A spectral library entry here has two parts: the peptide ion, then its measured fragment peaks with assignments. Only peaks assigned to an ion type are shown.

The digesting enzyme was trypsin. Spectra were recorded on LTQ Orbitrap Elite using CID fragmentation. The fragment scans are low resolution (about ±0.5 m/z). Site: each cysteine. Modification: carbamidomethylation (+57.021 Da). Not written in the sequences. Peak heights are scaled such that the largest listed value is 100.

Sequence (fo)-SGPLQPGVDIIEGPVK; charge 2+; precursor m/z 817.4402
```
269.98  4 (b3)
355.18  6 (a4)
365.13  3 (b4-H2O)
383.16  9 (b4)
493.22  12 (b5-H2O)
529.33  3 (y5)
626.51  3 (y12++)
642.50  4 (y6)
731.66  4 (y14++)
764.41  2 (b8)
870.60  9 (y8)
1123.66  100 (y11)
```
Chance of being right: 85%